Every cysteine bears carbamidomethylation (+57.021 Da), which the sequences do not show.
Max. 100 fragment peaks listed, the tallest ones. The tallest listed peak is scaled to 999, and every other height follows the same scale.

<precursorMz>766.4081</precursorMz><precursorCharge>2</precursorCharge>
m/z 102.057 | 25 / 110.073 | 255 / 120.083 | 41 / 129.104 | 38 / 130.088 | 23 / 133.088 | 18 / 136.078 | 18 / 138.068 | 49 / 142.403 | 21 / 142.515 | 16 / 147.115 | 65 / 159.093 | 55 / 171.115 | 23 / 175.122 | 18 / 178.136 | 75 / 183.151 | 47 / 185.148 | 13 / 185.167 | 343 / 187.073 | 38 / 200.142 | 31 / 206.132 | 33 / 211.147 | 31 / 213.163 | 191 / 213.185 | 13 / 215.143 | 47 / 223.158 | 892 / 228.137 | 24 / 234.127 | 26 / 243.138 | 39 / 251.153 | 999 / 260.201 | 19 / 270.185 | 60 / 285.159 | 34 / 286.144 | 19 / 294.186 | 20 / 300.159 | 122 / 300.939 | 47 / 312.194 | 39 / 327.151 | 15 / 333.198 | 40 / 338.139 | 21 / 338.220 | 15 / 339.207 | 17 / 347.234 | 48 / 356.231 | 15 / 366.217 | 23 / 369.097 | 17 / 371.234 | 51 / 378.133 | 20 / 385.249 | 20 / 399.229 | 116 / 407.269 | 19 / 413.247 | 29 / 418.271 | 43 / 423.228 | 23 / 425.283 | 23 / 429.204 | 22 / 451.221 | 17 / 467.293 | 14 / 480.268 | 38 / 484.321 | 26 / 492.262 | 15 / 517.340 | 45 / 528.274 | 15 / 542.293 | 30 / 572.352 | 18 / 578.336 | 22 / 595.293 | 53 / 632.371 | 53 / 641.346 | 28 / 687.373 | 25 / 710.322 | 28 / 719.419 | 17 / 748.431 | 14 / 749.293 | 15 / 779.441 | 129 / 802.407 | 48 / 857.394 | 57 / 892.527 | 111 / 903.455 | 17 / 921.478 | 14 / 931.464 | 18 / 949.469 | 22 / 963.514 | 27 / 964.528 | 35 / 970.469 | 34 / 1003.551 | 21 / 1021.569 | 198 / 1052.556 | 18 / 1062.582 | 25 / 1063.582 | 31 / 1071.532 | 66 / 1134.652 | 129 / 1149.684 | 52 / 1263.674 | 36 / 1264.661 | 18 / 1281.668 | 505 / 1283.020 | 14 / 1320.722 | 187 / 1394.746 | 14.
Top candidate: HLPITIFDDFWK, 0.99
Molecular formula: C76H106N16O18
Calculated monoisotopic mass: 1530.7871 Da
Precursor error: +9.5 ppm
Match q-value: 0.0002
Protein's organism: Carnobacterium maltaromaticum
Measured neutral mass: 1530.802 Da
Stretches of unproven order: P3-I4
Explained peaks:
* 251.153 = b(2)
* 223.158 = a(2)
* 1281.668 = y(10)
* 110.073 = H immonium
* 1071.532 = y(8)
* 147.115 = y(1)
* 857.394 = y(6)
* 159.093 = W immonium
* 595.293 = y(4)
* 183.151 = int LP-CO
* 215.143 = int IT
* 120.083 = F immonium
* 333.198 = y(2)
* 312.194 = int PIT
* 129.104 = y(1)-H2O
* 480.268 = y(3)
* 970.469 = y(7)
* 211.147 = int LP
* 641.346 = y(10)²⁺
* 710.322 = y(5)
* 130.088 = y(1)-NH3
* 425.283 = int LPIT
* 429.204 = y(6)²⁺
* 294.186 = int PIT-H2O
* 378.133 = int FDD
* 572.352 = int PITIF
* 1052.556 = b(9)
* 338.220 = b(6)²⁺
* 1394.746 = y(11)
Another precursor seems to contribute: VLGEIELFDVASIK, charge 2, m/z 766.94; its peaks: b(2) 213.163, y(2) 260.201, b(3) 270.185, y(3) 347.234, b(4) 399.229, y(4) 418.271, y(5) 517.340, y(6) 632.371, y(7) 779.441, y(8) 892.527, y(9) 1021.569, y(10) 1134.652, y(12) 1320.722

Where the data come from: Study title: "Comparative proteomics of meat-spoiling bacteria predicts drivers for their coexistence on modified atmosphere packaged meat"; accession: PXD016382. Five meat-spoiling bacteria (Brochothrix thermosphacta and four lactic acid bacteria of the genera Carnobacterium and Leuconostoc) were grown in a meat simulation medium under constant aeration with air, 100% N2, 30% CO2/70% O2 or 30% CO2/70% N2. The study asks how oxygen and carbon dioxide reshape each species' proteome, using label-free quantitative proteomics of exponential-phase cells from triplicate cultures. Recorded for this sample: material: bacterial cells; medium: meat simulation medium; time: exponential growth phase. Peptides were produced with trypsin as the protease. MS instrument: Q Exactive HF-X | fragmentation: HCD.